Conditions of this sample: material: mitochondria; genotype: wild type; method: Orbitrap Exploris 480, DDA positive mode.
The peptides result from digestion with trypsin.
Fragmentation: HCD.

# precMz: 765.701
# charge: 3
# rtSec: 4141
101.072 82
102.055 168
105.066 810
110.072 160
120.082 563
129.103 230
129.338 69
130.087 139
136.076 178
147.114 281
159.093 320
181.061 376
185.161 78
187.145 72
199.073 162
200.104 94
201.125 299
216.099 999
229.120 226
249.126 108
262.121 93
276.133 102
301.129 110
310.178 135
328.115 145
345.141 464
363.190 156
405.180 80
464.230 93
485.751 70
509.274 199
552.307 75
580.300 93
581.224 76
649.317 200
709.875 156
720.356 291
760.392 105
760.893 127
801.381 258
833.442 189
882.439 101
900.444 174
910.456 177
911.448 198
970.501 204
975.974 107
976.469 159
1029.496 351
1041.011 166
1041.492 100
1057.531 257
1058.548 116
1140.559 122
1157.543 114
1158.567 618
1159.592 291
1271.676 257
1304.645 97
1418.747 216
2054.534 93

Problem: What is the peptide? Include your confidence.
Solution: SQEMGGWTFITSHLANATSEK
Confidence in the match: 99%

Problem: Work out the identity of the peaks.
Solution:
imm. Q: 101.07
imm. E: 102.06
imm. H: 110.07
imm. F: 120.08
y1-H2O: 129.10
y1-NH3: 130.09
y1: 147.11
imm. W: 159.09
b2-NH3: 199.07
b2: 216.10
int(TF): 249.13
int(GGW): 301.13
b3-NH3: 328.12
b3: 345.14
y3: 363.19
y4: 464.23
y9 2+: 485.75
y6: 649.32
y13 2+: 709.88
y7: 720.36
y14 2+: 760.39
y14 2+ M+1: 760.89
y8: 833.44
y17 2+: 910.46
y9: 970.50
y18 2+: 975.97
y18 2+ M+1: 976.47
y10: 1057.53
y11-H2O: 1140.56
y11: 1158.57
y12: 1271.68
y13: 1418.75